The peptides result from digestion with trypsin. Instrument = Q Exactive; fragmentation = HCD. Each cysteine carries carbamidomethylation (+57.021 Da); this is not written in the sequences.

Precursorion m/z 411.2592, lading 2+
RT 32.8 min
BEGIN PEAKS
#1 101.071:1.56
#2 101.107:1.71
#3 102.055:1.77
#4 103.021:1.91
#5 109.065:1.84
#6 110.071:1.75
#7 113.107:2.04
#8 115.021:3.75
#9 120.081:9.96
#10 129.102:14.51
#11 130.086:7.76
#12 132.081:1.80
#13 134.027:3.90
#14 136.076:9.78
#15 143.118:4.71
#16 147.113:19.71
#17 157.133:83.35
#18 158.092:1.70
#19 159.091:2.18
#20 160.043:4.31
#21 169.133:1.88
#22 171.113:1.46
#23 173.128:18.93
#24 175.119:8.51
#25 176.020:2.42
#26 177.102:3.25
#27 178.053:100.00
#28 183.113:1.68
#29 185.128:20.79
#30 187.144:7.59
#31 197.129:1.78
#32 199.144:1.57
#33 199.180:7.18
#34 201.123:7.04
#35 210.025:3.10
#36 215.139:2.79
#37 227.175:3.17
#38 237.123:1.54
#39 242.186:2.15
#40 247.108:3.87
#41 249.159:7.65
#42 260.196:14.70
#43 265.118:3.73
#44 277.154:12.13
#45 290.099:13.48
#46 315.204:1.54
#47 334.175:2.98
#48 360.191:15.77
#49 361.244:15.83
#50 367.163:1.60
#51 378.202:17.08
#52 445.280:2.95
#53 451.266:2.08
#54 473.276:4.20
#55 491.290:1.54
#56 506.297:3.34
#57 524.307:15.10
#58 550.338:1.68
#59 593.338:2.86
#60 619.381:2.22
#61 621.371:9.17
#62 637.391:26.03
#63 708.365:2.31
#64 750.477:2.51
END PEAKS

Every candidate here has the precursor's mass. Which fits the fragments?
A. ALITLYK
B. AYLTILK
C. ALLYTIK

The answer is C, ALLYTIK.

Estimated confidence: confident
Identified fragments: 101.107 [immonium K], 129.102 [y1-H2O], 130.086 [y1-NH3], 136.076 [immonium Y], 147.113 [y1], 157.133 [a2], 185.128 [b2], 242.186 [y2-H2O], 260.196 [y2], 360.191 [internal LYT-H2O], 361.244 [y3], 378.202 [internal LYT], 506.297 [y4-H2O], 524.307 [y4], 619.381 [y5-H2O], 637.391 [y5], 750.477 [y6]